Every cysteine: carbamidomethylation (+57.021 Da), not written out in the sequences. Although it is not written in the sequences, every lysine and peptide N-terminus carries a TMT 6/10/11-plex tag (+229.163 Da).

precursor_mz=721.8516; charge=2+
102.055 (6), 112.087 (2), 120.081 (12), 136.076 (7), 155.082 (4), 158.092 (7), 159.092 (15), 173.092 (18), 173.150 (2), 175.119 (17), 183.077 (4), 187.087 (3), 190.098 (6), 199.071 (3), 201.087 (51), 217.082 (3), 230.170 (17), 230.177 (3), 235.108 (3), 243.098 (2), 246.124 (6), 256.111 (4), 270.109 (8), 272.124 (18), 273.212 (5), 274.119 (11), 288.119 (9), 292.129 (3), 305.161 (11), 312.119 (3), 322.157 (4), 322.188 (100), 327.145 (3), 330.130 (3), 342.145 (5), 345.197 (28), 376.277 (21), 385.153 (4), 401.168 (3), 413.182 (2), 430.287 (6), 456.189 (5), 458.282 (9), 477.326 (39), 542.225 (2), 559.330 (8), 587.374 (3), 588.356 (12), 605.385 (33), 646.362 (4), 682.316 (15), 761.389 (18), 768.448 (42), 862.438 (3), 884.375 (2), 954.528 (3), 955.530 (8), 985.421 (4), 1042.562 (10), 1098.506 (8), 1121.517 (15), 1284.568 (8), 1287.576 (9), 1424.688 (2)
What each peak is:
175.119: y1 +R
322.188: y2 +F
682.316: y6
884.375: y8 +SD
985.421: y9 +T
1098.506: y10 +I
345.197: b1 +D
458.282: b2 +I
559.330: b3 +T
646.362: b4 +S
761.389: b5 +D
862.438: b6 +T
1121.517: b9 +SGD
158.092: y1-NH3
305.161: y2-NH3
430.287: a2
112.087: immonium R-NH3
120.081: immonium F
230.170: intact tag
Putative IDs:
* DITSDTSGDFR (0.99)
Elemental formula: C57[13C]4H96N15[15N]O24
Error: -0.1 ppm
Intensity explained: 41%
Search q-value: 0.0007
From protein: Annexin A1 (ANXA1, P04083)
Organism: Homo sapiens
Measured neutral mass: 1441.689 Da

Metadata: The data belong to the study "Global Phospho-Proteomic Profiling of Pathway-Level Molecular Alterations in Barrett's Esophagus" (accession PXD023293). The sample analysed here came from Homo sapiens. Sample conditions: material: esophageal biopsy; multiplexed: Barrett's esophagus, paired adjacent normal and non-Barrett's control biopsies. Cleavage enzyme: trypsin. The instrument was Q Exactive HF-X. The peak lists were processed by MaxQuant, which moves fragments of known charge to their 1+ m/z.